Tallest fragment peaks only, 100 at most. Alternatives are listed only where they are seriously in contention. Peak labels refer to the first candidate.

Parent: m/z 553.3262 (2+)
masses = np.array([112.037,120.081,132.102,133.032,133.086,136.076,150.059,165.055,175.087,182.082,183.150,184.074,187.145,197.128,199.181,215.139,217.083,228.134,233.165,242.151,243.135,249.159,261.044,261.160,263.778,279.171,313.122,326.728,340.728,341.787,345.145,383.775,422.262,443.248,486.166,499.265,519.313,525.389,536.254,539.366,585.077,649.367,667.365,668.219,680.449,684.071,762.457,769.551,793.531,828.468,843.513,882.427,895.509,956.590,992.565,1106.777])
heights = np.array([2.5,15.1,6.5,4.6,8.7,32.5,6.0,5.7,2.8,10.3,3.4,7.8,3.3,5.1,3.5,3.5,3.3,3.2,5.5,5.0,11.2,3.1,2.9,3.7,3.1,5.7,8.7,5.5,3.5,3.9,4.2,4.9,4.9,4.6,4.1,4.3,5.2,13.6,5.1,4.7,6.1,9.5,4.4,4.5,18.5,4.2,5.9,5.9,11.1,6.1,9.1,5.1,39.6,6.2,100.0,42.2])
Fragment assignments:
150.06 → y1
313.12 → y2
895.51 → y7
992.57 → y8
680.45 → b6
340.73 → b6^2+
793.53 → b7
956.59 → b8
183.15 → a2
136.08 → imm Y
Ranked matches: {"LPSLRILYM": 0.99}
Explained intensity: 44%
Backbone bonds with an ion: 5 of 8
Species: Homo sapiens
Observed mass: 1104.638 Da

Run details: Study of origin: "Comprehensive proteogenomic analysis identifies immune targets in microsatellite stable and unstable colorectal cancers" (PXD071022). Species of origin: Homo sapiens. Recorded for this sample: material: primary tumor tissue (colon); clinical group: colorectal adenocarcinoma; extract: HLA class I peptides (W6/32 immunoprecipitation). Measurement was carried out with no protease digestion. Data were collected on Orbitrap Ascend.